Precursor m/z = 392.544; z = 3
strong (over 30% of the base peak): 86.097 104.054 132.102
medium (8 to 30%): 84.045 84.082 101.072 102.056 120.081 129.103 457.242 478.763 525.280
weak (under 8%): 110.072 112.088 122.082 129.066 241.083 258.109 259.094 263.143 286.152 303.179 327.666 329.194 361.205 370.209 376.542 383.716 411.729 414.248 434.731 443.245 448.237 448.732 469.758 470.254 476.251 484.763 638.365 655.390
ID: REKLQEEML (confident)
Molecular formula: C49H86N14O17S
Share of listed intensity explained: 74%
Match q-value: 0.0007
Protein match: Vimentin (VIM, P08670)
Species: Homo sapiens
Observed mass: 1174.610 Da
Stretches of unproven order: R1-E2, L4-Q5
Peak annotations:
132.102 y1
263.143 y2
286.152 b2
414.248 b3
655.390 b5
457.242 b7++
638.365 b5-NH3
383.716 b6-H2O++
448.237 b7-H2O++
448.732 b7-NH3++
241.083 int. EE-H2O
258.109 int. QE
259.094 int. EE
84.045 imm. E-H2O
84.082 imm. K-NH3
86.097 imm. L/I
101.072 imm. Q
102.056 imm. E
104.054 imm. M
112.088 imm. R-NH3

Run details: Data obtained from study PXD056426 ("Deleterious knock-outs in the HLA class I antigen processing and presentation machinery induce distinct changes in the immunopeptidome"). The sample was obtained from Homo sapiens. Recorded for this sample: strain: HAP1; material: cultured cells; extract: HLA class I immunopeptides (W6/32 immunoprecipitation). Protease: none. Instrument: Q Exactive HF (fragmentation by HCD).